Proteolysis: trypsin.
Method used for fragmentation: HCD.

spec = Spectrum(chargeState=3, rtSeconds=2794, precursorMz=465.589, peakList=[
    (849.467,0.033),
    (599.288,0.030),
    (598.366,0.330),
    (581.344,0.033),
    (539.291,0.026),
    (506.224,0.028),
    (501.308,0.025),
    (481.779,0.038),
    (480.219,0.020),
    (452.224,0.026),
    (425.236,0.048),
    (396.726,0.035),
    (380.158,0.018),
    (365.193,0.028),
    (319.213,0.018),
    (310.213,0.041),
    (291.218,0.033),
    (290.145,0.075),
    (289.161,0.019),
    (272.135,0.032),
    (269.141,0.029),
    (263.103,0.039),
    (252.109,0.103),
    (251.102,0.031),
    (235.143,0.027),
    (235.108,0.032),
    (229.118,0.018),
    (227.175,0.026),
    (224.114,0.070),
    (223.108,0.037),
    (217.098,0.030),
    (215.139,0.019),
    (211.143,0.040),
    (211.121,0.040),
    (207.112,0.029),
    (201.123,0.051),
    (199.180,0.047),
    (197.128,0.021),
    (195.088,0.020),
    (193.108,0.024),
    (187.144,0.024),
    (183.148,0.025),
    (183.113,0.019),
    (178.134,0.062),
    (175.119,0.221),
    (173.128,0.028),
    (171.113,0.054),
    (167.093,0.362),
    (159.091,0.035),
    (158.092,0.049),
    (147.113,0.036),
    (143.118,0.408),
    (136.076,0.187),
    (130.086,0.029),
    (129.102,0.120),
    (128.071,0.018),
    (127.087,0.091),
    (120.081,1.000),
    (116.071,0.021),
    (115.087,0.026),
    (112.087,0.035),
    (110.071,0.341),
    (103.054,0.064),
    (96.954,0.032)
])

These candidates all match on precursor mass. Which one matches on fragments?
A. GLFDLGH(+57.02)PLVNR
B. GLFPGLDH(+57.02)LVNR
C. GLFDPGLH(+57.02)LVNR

The answer is GLFDLGH(+57.02)PLVNR, option A. For the b and y ions, the match counts are 10 for A, 5 for B and 6 for C.

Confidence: 90%
Annotation: 175.119 y1 | 289.161 y2 | 501.308 y4 | 598.366 y5 | 396.726 y6(2+) | 849.467 y7 | 425.236 y7(2+) | 481.779 y8(2+) | 539.291 y9(2+) | 171.113 b2 | 158.092 y1-NH3 | 272.135 y2-NH3 | 581.344 y5-NH3 | 143.118 a2 | 183.148 int PL-CO | 201.123 int DL-CO | 211.143 int PL | 224.114 int GH(+57.02)-CO | 229.118 int DL | 235.108 int FD-CO | 252.109 int GH(+57.02) | 263.103 int FD | 310.213 int PLV | 365.193 int LGH(+57.02) | 480.219 int DLGH(+57.02) | 110.071 imm(H) | 112.087 imm(R-NH3) | 120.081 imm(F)